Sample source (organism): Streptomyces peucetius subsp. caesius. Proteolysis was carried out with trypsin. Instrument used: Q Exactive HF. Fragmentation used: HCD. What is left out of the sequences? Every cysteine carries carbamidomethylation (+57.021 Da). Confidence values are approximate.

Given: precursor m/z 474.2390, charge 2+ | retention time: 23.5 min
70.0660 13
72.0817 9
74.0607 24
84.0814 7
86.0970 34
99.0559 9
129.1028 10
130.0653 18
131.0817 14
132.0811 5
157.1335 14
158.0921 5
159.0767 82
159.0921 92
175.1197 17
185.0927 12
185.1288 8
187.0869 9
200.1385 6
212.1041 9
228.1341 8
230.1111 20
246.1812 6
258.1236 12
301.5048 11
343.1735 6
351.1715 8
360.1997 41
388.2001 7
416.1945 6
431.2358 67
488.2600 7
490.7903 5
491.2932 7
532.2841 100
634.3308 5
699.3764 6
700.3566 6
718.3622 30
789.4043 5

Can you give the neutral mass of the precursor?
946.463 Da. Working: subtract the proton mass 1.00728 from the m/z, then multiply by 2.

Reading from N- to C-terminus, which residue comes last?
The residue is arginine (R).

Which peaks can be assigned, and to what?
175.12 y1 +R | 360.20 y4 +GAG | 431.24 y5 +A | 532.28 y6 +T | 718.36 y7 +W | 789.40 y8 +A | 159.08 b2 +TG | 230.11 b3 +A | 416.19 b4 +W | 158.09 y1-NH3 | 343.17 y4-NH3 | 700.36 y7-H2O | 351.17 y7-NH3++ | 212.10 b3-H2O | 74.06 a1 | 131.08 a2 | 388.20 a4 | 258.12 int AW | 159.09 imm W

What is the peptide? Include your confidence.
TGAWTAGAGR (99%)

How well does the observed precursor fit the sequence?
theoretical_mz=474.2383; error=+1.4 ppm.